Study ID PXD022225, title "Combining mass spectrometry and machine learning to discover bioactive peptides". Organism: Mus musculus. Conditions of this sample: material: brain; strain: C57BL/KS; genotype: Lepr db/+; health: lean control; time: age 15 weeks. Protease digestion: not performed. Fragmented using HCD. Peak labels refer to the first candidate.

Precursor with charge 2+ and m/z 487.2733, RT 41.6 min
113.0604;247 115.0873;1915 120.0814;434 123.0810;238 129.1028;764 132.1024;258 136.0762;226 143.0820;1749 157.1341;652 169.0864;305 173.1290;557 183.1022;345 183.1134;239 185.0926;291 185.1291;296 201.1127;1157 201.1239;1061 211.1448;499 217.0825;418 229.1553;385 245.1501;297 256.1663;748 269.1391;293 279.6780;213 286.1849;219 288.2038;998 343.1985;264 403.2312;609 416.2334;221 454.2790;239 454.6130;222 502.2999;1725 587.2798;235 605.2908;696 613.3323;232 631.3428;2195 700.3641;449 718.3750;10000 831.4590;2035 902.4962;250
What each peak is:
m/z 718.3750: y6
m/z 631.3428: y5
m/z 831.4590: y7
m/z 115.0873: a2
m/z 143.0820: b2
m/z 502.2999: y4
m/z 201.1239: int IS
m/z 288.2038: y2
m/z 256.1663: b3
m/z 157.1341: int AI-CO
m/z 403.2312: y3
m/z 173.1290: int IS-CO
m/z 700.3641: y6-H2O
m/z 217.0825: int SE
m/z 185.1291: int AI
m/z 343.1985: b4
m/z 132.1024: y1
m/z 902.4962: y8
m/z 183.1134: int IS-H2O
m/z 613.3323: y5-H2O
m/z 416.2334: y7++
ID: AAISEVDRL
Confidence in the match: 99%
Elemental formula: C41H72N12O15; Error: +8.2 ppm; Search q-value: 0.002; Protein match: Clathrin light chain A (Clta, O08585); Neutral mass: 972.532 Da; Residues whose order the peaks leave open: none